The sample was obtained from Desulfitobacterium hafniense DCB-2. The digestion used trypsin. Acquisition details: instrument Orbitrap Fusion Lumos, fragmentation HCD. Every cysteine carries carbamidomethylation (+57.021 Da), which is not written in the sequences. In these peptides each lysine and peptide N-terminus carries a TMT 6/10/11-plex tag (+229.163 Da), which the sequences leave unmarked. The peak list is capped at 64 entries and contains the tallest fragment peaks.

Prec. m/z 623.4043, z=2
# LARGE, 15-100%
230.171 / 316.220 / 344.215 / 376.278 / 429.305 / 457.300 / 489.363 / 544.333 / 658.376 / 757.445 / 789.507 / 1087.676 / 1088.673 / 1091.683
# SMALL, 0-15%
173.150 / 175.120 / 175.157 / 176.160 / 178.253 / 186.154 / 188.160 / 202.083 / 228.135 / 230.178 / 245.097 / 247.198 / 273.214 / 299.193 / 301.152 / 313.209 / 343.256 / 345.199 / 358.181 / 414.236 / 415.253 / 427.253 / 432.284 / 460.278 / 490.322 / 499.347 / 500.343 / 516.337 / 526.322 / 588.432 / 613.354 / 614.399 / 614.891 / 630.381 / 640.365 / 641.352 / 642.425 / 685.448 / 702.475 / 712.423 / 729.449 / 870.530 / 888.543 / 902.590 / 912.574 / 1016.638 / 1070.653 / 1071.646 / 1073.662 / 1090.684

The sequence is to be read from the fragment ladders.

The precursor is at m/z 623.4043, its charge is 2+, and its neutral mass is 1244.794 Da.

y ladder, read from the C-terminal end, beginning with water plus a proton (19.018):
y1 376.278: +357.260 = K(+229.16)
y2 489.363: +113.085 = L/I
y3 588.432: +99.069 = V
y4 702.475: +114.043 = N
y5 789.507: +87.032 = S
y6 902.590: +113.083 = L/I
Final y -> MH+: 343.21 = N with the terminal +229.16

We read the b series from the N-terminus, starting from a proton (1.007):
b1 344.215: +343.208 = N with the terminal +229.16
b2 457.300: +113.085 = L/I
b3 544.333: +87.033 = S
b4 658.376: +114.043 = N
b5 757.445: +99.069 = V
b6 870.530: +113.085 = L/I
Last b ion to MH+ minus water: 357.26 = K(+229.16)

Spectrum assigned to NISNVLK (calc. 1244.786 Da). The masses do not tell L from I, so that choice is not read from the ladders.

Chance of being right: 0.99
Fragment annotation: 202.083 int SN, 230.171 intact tag, 301.152 int SNV, 316.220 a1, 344.215 b1, 376.278 y1, 414.236 int ISNV, 429.305 a2, 457.300 b2, 489.363 y2, 516.337 a3, 526.322 b3-H2O, 544.333 b3, 588.432 y3, 614.399 precursor-H2O++, 614.891 precursor-NH3++, 630.381 a4, 640.365 b4-H2O, 641.352 b4-NH3, 658.376 b4, 685.448 y4-NH3, 702.475 y4, 729.449 a5, 757.445 b5, 789.507 y5, 870.530 b6, 902.590 y6